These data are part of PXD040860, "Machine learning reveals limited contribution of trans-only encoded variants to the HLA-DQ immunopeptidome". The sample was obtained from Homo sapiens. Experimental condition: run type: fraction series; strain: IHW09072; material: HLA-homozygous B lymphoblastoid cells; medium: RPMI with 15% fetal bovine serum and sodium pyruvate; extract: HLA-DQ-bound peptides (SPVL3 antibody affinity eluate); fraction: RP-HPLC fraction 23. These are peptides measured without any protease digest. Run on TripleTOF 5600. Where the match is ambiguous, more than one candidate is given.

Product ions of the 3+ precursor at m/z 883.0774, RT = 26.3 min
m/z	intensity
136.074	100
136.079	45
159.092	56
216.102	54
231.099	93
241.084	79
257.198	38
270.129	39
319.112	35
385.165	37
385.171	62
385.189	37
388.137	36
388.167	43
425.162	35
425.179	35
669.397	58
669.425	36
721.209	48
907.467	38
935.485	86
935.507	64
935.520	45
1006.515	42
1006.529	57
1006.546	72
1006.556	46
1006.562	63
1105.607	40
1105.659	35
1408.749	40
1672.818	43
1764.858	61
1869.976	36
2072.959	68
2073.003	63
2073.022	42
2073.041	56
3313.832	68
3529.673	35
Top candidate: EEEWNTGETYTCVVAHEALPNRV (confidence 90%)
Modified residues: none
Formula: C114H171N31O40S
Calculated monoisotopic mass: 2646.2020 Da
Precursor mass error: +3.1 ppm
Bond coverage: 7 of 22
Protein match: Immunoglobulin heavy constant mu (IGHM, P01871)
Organism: Homo sapiens
Precursor neutral mass: 2646.210 Da
Ion assignments: {"Imm-Y": 136.074, "a2": 231.099, "b2-H2O": 241.084, "y9": 1006.546, "y8": 935.507, "y6": 669.397, "Imm-W": 159.092, "y15": 1672.818, "y10": 1105.607, "y13": 1408.749, "b3": 388.137}